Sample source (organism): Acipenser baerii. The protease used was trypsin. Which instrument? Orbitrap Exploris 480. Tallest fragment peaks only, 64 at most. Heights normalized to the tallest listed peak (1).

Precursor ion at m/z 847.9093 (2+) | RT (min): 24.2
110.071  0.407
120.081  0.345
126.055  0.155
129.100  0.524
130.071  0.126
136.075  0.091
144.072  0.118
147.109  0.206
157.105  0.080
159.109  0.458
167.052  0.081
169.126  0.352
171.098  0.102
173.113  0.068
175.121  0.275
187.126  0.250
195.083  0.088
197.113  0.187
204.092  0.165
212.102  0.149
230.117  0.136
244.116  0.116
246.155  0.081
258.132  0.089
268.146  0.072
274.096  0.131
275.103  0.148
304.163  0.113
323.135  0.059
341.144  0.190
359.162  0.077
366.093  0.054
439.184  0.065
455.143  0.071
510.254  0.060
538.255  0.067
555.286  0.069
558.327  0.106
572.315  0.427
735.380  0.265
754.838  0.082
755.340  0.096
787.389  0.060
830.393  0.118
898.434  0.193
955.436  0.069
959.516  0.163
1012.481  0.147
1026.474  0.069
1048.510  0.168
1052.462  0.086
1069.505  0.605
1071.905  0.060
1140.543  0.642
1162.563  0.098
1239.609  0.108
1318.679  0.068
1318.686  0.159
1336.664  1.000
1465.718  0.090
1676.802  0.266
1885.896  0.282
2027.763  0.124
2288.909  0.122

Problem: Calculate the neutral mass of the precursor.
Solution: With 1.00728 as the proton mass, (m/z − 1.00728) × 2 = 1693.804 Da.

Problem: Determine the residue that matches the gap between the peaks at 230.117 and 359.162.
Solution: They sit 129.045 apart, and that matches glutamate (E) (residue mass 129.043).

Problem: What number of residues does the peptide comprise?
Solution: Residues: 15.

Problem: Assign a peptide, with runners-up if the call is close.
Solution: QTEPVAGNYYPVNSR (99%)

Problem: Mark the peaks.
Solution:
| m/z | ion |
|---|---|
| 175.12 | y1 |
| 572.32 | y5 |
| 735.38 | y6 |
| 898.43 | y7 |
| 1012.48 | y8 |
| 1069.51 | y9 |
| 1140.54 | y10 |
| 1239.61 | y11 |
| 1336.66 | y12 |
| 1465.72 | y13 |
| 230.12 | b2 |
| 359.16 | b3 |
| 555.29 | b5 |
| 1052.46 | y9-NH3 |
| 1318.68 | y12-H2O |
| 212.10 | b2-H2O |
| 341.14 | b3-H2O |
| 439.18 | b4-NH3 |
| 538.26 | b5-NH3 |
| 136.08 | Y immonium |

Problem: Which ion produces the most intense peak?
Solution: m/z 1336.664: y12, the last 12 residues (PVAGNYYPVNSR), charge 1+.